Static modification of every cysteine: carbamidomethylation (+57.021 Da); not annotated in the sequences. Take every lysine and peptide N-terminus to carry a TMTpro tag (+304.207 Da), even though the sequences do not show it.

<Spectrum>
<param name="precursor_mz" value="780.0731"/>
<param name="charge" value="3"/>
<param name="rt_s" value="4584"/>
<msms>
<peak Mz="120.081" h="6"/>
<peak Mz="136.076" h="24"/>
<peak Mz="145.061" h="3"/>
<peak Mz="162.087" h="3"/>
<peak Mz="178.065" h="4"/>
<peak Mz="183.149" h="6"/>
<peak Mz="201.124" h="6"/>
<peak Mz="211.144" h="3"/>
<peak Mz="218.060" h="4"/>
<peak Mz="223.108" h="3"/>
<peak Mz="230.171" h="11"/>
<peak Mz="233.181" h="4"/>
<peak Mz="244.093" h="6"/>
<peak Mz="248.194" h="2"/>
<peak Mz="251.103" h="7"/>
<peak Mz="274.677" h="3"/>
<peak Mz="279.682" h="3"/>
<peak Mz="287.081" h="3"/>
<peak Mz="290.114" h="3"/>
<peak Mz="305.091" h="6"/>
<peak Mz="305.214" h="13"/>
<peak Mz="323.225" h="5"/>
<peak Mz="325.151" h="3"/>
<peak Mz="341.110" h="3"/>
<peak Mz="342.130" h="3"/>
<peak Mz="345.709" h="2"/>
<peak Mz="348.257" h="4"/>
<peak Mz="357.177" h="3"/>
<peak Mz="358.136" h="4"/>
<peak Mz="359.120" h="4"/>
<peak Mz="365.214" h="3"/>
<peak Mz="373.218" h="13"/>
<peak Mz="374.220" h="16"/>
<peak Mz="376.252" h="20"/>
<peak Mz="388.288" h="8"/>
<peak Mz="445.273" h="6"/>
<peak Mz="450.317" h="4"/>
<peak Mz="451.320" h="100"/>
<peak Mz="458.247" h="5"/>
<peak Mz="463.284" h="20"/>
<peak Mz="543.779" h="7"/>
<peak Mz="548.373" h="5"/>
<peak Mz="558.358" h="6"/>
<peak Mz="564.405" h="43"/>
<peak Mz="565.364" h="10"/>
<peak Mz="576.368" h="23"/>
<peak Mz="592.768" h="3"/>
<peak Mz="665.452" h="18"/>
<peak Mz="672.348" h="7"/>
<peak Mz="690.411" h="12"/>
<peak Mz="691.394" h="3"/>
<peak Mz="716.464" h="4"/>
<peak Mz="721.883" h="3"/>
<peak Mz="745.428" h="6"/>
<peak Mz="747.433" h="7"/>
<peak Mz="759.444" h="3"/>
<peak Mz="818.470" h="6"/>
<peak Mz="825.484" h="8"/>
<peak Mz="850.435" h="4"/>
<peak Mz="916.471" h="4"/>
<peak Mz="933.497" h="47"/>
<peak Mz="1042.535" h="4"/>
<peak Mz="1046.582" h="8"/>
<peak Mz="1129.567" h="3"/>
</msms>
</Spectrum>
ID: ASLNGADIYSGCCTLK 0.99
PTMs: only the fixed ones
Formula: C87[13C]14H166N22[15N]4O32S2
Theoretical neutral mass: 2337.1954 Da
Share of listed intensity explained: 71%
Bonds covered: 14 of 15
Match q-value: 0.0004
Protein match: Heterogeneous nuclear ribonucleoprotein L (Hnrnpl, Q8R081)
Observed mass: 2337.197 Da
Order not shown by the fragments: G11-C12
Labelled peaks: 136.076 = immonium Y, 145.061 = internal SG, 201.124 = internal SL, 218.060 = internal GC, 223.108 = internal YS-CO, 244.093 = internal GAD, 251.103 = internal YS, 287.081 = internal SGC-H2O, 305.091 = internal SGC, 305.214 = intact tag, 348.257 = a(1), 357.177 = internal GADI, 358.136 = internal NGAD, 376.252 = b(1), 445.273 = b(2)-H2O, 451.320 = y(1), 463.284 = b(2), 548.373 = a(3), 558.358 = b(3)-H2O, 564.405 = y(2), 576.368 = b(3), 665.452 = y(3), 690.411 = b(4), 747.433 = b(5), 818.470 = b(6), 825.484 = y(4), 916.471 = b(7)-NH3, 933.497 = b(7), 1042.535 = y(6), 1046.582 = b(8), 1129.567 = y(7)

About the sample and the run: The sample was obtained from Mus musculus. Cells were lysed, digested, desalted and labelled with TMT16, then pooled. The pool was separated by high-pH HPLC into 40 fractions concatenated to 20. Phosphopeptides were enriched with TiO2 and analysed on a Q Exactive HF. Sample details: run type: fraction series; material: leukemia cells from xenograft; health: CRLF2-rearranged Ph-like B-cell acute lymphoblastic leukemia; treatment: ruxolitinib in vivo; extract: TiO2 phosphopeptide enrichment; mixed channels: ruxolitinib 0, 3, 7, 28, 56 days in two xenograft models; fraction: 12. Protease: trypsin. Fragmentation: HCD; instrument: Q Exactive HF.